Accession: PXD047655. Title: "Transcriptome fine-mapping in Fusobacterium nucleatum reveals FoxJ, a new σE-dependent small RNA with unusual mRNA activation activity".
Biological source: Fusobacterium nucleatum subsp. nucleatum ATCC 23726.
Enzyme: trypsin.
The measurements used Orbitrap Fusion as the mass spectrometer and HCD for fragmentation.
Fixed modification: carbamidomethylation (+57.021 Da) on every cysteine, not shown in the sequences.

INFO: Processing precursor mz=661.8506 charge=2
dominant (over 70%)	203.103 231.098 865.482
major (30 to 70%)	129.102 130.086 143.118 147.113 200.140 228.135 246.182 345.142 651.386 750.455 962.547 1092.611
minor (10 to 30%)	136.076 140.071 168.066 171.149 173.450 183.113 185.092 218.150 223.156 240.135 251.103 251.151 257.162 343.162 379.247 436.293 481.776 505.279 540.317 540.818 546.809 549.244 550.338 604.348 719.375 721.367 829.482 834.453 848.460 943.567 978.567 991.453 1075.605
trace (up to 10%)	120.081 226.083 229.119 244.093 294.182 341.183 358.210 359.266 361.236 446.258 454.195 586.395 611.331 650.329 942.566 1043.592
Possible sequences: {"TENLDVTNK[+14.0157]FK": 0.90}
Molecular formula: C58H95N15O20; Error: -0.9 ppm; Matched intensity: 61%; Protein: Organic solvent tolerance protein OstA (HMPREF0397_0253, D5RAL8); Species: Fusobacterium nucleatum; Observed mass: 1321.687 Da; Residues whose order the peaks leave open: none
Interpreted peaks: 147.113 -> y1, 294.182 -> y2, 436.293 -> y3, 550.338 -> y4, 651.386 -> y5, 750.455 -> y6, 865.482 -> y7, 978.567 -> y8, 1092.611 -> y9, 546.809 -> y9 2+, 611.331 -> y10 2+, 231.098 -> b2, 345.142 -> b3, 129.102 -> y1-H2O, 130.086 -> y1-NH3, 848.460 -> y7-NH3, 203.103 -> a2, 200.140 -> int. NL-CO, 226.083 -> int. EN-H2O, 228.135 -> int. NL, 229.119 -> int. LD, 244.093 -> int. EN, 257.162 -> int. NK[+14.0157], 343.162 -> int. NLD, 358.210 -> int. TNK[+14.0157], 505.279 -> int. TNK[+14.0157]F, 120.081 -> F immonium